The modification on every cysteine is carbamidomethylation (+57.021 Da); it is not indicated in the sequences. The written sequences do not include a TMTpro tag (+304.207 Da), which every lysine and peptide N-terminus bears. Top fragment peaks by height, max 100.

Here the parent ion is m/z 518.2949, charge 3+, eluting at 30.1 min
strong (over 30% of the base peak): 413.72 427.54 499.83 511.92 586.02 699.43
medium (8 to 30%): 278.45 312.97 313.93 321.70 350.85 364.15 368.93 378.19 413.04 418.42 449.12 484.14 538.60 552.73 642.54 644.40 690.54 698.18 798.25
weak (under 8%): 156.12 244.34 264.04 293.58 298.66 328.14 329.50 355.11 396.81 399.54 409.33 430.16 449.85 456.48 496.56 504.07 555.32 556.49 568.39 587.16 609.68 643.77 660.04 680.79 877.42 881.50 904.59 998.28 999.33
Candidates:
1. IHSLVLHNCR (near certain, 99%)
Monoisotopic mass: 1551.8629 Da
Intensity explained: 58%
Protein match: Titin (TTN, Q8WZ42)
Residues: 13087-13096
Order not fixed by the main ion series: N8-R10
Ions assigned: 278.45 -> b2++, 321.70 -> b3++, 368.93 -> b7+++, 378.19 -> b4++, 418.42 -> b1, 427.54 -> b5++, 449.12 -> y3, 456.48 -> y7++, 484.14 -> b6++, 499.83 -> y8++, 552.73 -> b7++, 555.32 -> b2, 586.02 -> y4, 587.16 -> y4 iso1, 642.54 -> b3, 699.43 -> y5, 798.25 -> y6

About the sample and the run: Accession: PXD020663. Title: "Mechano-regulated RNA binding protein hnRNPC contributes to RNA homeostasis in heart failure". Source organism: Homo sapiens. enzyme=trypsin. Note that the data were acquired on Orbitrap Fusion Lumos with CID fragmentation. Low-resolution MS/MS; allow 0.5 m/z on fragment masses.